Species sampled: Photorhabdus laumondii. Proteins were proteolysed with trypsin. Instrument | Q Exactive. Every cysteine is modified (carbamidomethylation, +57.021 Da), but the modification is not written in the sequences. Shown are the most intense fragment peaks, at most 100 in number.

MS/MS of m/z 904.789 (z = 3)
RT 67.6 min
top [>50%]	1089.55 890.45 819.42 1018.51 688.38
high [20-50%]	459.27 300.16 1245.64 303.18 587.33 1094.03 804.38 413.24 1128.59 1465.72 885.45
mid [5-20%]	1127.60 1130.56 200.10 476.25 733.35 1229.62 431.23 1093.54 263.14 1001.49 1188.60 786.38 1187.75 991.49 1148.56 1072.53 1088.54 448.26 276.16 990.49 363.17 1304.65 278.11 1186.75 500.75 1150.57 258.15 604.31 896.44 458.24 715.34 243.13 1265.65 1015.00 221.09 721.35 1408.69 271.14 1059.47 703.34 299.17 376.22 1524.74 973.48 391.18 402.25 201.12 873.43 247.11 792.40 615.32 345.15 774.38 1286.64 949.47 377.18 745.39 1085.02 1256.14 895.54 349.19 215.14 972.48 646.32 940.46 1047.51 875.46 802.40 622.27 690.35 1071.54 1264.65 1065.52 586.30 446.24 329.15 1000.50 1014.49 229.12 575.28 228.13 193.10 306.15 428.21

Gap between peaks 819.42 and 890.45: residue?
A residue mass of 71.04, that of alanine (A), matches the observed gap of 71.03.

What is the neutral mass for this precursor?
2711.345 Da, obtained as 3 × (m/z − 1.00728).

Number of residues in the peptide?
The peptide has 27 residues.

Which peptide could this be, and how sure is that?
SAFGLQEAVSGTVGYGVAQAMTQGVQR (confidence 0.99)

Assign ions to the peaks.
1089.55  y10
890.45  y8
819.42  y7
1018.51  y9
688.38  y6
459.27  y4
1245.64  y12
303.18  y2
587.33  y5
804.38  b8
1465.72  y14
885.45  b9-H2O
1130.56  b12-H2O
200.10  int. AQ
476.25  b5
733.35  b7
1229.62  b13-H2O
1001.49  y9-NH3
786.38  b8-H2O
991.49  b10 13C
1148.56  b12
1072.53  y10-NH3
448.26  a5
990.49  b10
363.17  b4
1304.65  b14
278.11  int. GYG
500.75  y9-H2O++
258.15  int. AVS
604.31  b6
896.44  y18-H2O++
458.24  b5-H2O
715.34  b7-H2O
221.09  int. GY
1408.69  y13
271.14  int. AQA
299.17  int. GLQ
1524.74  b16
973.48  b10-H2O 13C
402.25  y3
201.12  int. TV
873.43  y8-NH3
345.15  b4-H2O
774.38  y15-NH3++
1286.64  b14-H2O
377.18  int. VGYG
972.48  b10-H2O
1047.51  b11
1071.54  y10-H2O
586.30  b6-H2O
446.24  int. FGLQ
329.15  int. QEA
1000.50  y9-H2O
228.13  int. VQ
193.10  int. GY-CO
306.15  b3
428.21  int. GLQE
Probable co-eluting peptide: AVELLGTMQGGYNIHPLIDALDNEK [z=3] - y2 276.16, b3 300.16, b4 413.24, y10 1127.60, y11 1264.65